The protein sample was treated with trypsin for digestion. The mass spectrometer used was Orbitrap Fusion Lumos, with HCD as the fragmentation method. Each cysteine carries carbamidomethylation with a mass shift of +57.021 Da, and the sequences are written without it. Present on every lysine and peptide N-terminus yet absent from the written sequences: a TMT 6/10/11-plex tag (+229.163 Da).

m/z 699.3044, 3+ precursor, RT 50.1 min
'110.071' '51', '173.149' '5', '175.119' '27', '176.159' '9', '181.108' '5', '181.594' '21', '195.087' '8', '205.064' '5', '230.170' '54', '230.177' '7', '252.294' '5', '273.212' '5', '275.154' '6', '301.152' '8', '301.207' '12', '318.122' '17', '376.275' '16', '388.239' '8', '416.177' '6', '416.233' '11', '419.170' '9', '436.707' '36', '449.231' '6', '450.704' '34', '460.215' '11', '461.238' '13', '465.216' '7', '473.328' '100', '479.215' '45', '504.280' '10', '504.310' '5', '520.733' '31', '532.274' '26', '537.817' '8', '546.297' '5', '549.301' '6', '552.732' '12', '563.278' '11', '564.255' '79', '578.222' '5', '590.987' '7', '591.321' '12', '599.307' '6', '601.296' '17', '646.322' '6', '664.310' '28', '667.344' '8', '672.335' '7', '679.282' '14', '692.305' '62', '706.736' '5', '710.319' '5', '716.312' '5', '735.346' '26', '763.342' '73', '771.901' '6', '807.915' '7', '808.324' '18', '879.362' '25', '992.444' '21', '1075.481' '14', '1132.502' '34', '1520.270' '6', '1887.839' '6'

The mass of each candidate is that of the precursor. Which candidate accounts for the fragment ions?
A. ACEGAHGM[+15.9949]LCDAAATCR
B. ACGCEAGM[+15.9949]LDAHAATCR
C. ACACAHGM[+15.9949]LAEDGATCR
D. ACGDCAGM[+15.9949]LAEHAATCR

Candidate C, ACACAHGM[+15.9949]LAEDGATCR. Matched ions (b and y): 3 for A, 3 for B, 14 for C and 3 for D.

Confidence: almost certain
Identified fragments: 175.119 -> y1; 564.255 -> y5; 679.282 -> y6; 808.324 -> y7; 879.362 -> y8; 992.444 -> y9; 301.207 -> b1; 461.238 -> b2; 532.274 -> b3; 692.305 -> b4; 763.342 -> b5; 450.704 -> b6++; 479.215 -> b7++; 552.732 -> b8++; 318.122 -> y2-NH3; 419.170 -> y3-NH3; 1075.481 -> y10-CH4SO; 1132.502 -> y11-CH4SO; 273.212 -> a1; 504.280 -> a3; 664.310 -> a4; 735.346 -> a5; 195.087 -> internal HG; 205.064 -> internal GM[+15.9949]; 110.071 -> Imm-H; 230.170 -> intact tag